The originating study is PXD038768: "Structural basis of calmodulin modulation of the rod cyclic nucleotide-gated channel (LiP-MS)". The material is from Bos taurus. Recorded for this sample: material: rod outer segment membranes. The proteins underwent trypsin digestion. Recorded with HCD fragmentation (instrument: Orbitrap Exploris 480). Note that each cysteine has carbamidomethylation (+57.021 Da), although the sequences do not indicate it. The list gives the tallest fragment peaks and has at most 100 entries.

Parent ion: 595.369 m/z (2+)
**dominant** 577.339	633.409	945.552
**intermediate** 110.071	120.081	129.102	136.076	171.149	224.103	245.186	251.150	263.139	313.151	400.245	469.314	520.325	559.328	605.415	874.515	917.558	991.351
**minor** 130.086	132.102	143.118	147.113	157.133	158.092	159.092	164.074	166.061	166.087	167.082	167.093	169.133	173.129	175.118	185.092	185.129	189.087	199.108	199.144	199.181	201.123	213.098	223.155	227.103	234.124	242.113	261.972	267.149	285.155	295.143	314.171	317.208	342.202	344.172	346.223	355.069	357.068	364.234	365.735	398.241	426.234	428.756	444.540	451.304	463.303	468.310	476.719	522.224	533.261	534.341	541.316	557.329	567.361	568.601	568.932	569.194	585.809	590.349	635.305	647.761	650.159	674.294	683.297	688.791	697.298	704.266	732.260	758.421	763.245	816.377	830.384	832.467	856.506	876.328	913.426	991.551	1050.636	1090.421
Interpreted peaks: 633.409 (b6+), 945.552 (b10+), 874.515 (b9+), 110.071 (imm(H)), 224.103 (int. PSG-H2O), 520.325 (b5+), 251.150 (b2+), 245.186 (y2+), 605.415 (a6+), 313.151 (int. PSGA), 917.558 (a10+), 400.245 (b8-H2O++), 242.113 (int. PSG), 132.102 (y1+), 428.756 (b9-H2O++), 223.155 (a2+), 364.234 (b3+), 463.303 (b4+), 346.223 (b3-H2O+), 426.234 (int. PSGAI), 365.735 (b7++), 856.506 (b9-H2O+), 557.329 (y6+), 317.208 (b6++)
Candidate: HLLVGLPSGAIL
Assignment confidence: 99%
Modifications: none | Elemental formula: C56H96N14O14 | Intensity explained: 42% | Backbone bonds with an ion: 9 of 11 | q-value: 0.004 | Protein: ER membrane protein complex subunit 1 (EMC1, A0A3Q1M901) | Location: 903-914 | Species: Bos taurus | Neutral mass: 1188.723 Da